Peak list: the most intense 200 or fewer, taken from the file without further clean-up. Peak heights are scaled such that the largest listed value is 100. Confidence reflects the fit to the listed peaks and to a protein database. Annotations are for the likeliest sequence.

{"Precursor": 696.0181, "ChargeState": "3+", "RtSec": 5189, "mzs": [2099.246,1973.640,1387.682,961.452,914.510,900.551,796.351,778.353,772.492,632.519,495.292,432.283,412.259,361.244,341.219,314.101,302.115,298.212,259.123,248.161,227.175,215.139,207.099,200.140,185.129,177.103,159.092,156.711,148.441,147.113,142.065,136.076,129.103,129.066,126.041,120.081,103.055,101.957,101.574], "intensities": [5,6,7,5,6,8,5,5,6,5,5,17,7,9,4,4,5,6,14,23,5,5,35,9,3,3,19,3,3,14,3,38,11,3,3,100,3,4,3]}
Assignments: 147.113 y1; 248.161 y2; 361.244 y3; 432.283 y4; 772.492 y7; 900.551 y9; 302.115 b2; 129.103 y1-H2O; 129.066 internal-GA; 185.129 internal-LA; 215.139 internal-IT; 227.175 internal-LL; 298.212 internal-LLA; 341.219 internal-NLL; 412.259 internal-ANLL; 120.081 immonium F; 136.076 immonium Y; 159.092 immonium W
Best match: WDESLYNMFGANLLAITK [fairly confident]
PTMs: none
Theoretical neutral mass: 2085.0241 Da
Error: +4.0 ppm
Share of listed intensity explained: 68%
Bonds covered: 7 of 17
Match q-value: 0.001
Observed mass: 2085.032 Da

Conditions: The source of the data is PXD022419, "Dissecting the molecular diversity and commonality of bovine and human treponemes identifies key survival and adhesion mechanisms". The sample: material: cell pellet. Protease: trypsin. Data were collected on Q Exactive.